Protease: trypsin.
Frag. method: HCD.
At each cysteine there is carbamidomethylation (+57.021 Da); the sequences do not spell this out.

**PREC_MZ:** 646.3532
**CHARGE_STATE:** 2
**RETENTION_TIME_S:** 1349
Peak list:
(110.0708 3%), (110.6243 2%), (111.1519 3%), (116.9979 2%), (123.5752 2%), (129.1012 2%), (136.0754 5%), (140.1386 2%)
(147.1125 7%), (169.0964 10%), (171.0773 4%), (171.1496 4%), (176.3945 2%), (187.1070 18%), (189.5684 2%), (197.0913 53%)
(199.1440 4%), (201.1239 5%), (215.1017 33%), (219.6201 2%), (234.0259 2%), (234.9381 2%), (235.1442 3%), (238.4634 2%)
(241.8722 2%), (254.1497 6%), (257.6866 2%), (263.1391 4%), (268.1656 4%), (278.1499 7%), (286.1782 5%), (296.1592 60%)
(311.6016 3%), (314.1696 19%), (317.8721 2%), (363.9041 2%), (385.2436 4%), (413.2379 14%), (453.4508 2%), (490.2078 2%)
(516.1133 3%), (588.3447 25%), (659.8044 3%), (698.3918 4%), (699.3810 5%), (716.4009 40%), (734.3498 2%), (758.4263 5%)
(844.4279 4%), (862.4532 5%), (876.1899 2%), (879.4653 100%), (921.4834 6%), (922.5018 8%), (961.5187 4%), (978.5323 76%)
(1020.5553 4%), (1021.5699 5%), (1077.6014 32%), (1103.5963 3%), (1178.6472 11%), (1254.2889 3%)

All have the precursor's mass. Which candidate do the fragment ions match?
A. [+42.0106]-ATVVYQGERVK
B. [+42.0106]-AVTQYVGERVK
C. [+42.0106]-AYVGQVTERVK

[+42.0106]-ATVVYQGERVK, option A. For the b and y ions, the match counts are 10 for A, 5 for B and 2 for C.

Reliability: 99%
What each peak is:
* 129.1012 = y1-H2O
* 136.0754 = Y immonium
* 147.1125 = y1
* 171.1496 = internal VV-CO
* 187.1070 = a2
* 197.0913 = b2-H2O
* 199.1440 = internal VV
* 201.1239 = internal TV
* 215.1017 = b2
* 235.1442 = internal VY-CO
* 263.1391 = internal VY
* 286.1782 = a3
* 296.1592 = b3-H2O
* 314.1696 = b3
* 385.2436 = a4
* 413.2379 = b4
* 588.3447 = y5
* 698.3918 = y6-H2O
* 699.3810 = y6-NH3
* 716.4009 = y6
* 879.4653 = y7
* 978.5323 = y8
* 1077.6014 = y9
* 1178.6472 = y10